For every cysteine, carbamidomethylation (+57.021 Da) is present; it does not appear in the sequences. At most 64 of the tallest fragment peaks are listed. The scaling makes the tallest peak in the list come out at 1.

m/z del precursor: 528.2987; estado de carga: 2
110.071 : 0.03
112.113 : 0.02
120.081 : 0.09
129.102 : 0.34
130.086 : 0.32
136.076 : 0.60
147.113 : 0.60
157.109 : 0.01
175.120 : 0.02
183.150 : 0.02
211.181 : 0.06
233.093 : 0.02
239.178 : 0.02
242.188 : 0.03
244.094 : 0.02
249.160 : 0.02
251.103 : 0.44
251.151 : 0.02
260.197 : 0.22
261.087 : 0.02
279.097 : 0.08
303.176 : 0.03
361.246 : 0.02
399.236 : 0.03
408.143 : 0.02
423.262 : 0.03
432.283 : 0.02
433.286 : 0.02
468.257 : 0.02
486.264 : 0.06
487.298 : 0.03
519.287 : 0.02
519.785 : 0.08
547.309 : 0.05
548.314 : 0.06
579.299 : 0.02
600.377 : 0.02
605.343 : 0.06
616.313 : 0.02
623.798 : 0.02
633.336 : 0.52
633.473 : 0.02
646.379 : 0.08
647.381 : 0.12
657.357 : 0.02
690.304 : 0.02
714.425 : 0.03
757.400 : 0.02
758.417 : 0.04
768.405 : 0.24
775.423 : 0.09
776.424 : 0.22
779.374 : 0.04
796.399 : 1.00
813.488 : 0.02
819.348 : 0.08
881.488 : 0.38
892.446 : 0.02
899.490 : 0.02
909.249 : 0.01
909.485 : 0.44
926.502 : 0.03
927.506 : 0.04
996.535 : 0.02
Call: RLESFYIK
Probability: 99%
Other possibilities: n/a
Mods: none | Chemical formula: C50H78N12O13 | Intensity explained: 72% | Backbone bonds with an ion: 6 of 7 | Source protein: Beta-hexosaminidase subunit beta (Hexb, P20060) | Organism: Mus musculus | Neutral mass: 1054.583 Da
Annotation:
  120.081 Imm-F
  129.102 y1-H2O
  130.086 y1-NH3
  136.076 Imm-Y
  147.113 y1
  242.188 y2-H2O
  260.197 y2
  399.236 b3
  423.262 y3
  468.257 b4-H2O
  486.264 b4
  519.785 p-NH3++
  605.343 a5
  616.313 b5-NH3
  633.336 b5
  657.357 y5
  768.405 a6
  779.374 b6-NH3
  796.399 b6
  881.488 a7
  899.490 y7
  909.485 b7
Looks chimeric with: DYEVDATLK, charge 2, m/z 527.26; its peaks: b2 279.097, y3 361.246, b3 408.143, y4 432.283, y5 547.309, y6 646.379, y7 775.423

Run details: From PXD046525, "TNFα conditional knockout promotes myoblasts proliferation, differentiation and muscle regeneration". Sample species: Mus musculus. Conditions of this sample: material: primary myoblasts; genotype: floxed control (Tnf flox); time: 2 days differentiation; extract: nuclear protein fraction. Protein cleavage by trypsin. For these measurements the instrument was Orbitrap Exploris 480 and fragmentation was done by HCD.